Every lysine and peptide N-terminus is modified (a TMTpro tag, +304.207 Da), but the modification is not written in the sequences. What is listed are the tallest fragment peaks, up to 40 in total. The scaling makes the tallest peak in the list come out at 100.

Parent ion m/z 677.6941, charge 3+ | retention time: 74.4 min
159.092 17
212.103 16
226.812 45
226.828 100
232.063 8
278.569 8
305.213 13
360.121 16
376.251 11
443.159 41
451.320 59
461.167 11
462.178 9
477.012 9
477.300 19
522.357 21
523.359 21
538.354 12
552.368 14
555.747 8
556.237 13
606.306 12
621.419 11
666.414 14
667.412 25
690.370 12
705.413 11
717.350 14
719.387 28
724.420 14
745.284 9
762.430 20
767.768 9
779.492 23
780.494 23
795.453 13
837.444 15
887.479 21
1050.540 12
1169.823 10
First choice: EGDLPAYWADASK (0.99)
Modified residues: only the fixed ones | Molecular formula: C80[13C]14H141N17[15N]4O28 | Matched intensity: 26% | Backbone bonds with an ion: 8 of 12 | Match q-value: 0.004 | Residues whose order the peaks leave open: E1-D3, P5-A6, D10-A11
Fragment matches: 451.320 = y1 | 719.387 = b4 | 887.479 = b6 | 159.092 = imm. W | 724.420 = y4 | 795.453 = y5 | 305.213 = tag ion | 1050.540 = b7 | 606.306 = b3 | 538.354 = y2

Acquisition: Proteolysis: trypsin. Acquisition was done on Orbitrap Fusion Lumos.